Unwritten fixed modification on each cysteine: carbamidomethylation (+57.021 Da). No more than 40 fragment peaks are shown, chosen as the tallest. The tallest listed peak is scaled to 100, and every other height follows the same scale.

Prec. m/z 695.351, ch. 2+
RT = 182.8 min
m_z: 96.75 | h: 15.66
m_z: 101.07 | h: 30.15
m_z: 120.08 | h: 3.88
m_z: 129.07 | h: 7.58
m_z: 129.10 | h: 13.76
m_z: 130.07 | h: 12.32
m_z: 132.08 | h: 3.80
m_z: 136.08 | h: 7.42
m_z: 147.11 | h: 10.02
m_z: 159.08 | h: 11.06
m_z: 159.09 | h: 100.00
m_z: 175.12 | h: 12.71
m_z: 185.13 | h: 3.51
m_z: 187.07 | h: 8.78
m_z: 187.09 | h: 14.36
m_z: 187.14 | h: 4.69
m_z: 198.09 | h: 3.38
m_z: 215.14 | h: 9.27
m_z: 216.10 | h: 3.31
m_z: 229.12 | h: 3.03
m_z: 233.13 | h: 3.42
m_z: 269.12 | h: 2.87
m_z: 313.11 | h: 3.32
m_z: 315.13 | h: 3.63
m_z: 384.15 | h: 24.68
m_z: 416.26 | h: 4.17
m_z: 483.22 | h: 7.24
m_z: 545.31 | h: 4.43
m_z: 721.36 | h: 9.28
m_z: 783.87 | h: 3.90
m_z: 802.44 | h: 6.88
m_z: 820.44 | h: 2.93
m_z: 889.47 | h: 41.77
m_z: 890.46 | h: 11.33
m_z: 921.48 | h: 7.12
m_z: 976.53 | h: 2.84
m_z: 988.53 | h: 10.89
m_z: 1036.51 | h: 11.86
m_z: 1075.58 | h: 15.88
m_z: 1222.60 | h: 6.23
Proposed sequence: DAQSVSSAVEAAVR (0.99)
Modified residues: none
Share of listed intensity explained: 39%
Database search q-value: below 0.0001
Protein match: Hydroxysteroid dehydrogenase-like protein 2 (TRIADDRAFT_58889, B3S3Y5)
Residues: 76-89
Residues the ladder does not order: D1-A2, S7-V9, A11-V13
Peak identities: 101.07 is Imm-Q; 159.08 is a2+; 175.12 is y1+; 187.07 is b2+; 315.13 is b3+; 384.15 is b4-H2O+; 416.26 is y4+; 483.22 is b5-H2O+; 545.31 is y5+; 802.44 is y8+; 889.47 is y9+; 988.53 is y10+; 1075.58 is y11+

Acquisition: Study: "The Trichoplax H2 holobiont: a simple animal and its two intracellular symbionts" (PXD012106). The sample comes from Trichoplax sp. H2. Sample conditions: material: whole animals. Protease used: trypsin. Mass spectrometer: Q Exactive. Fragmentation method: HCD.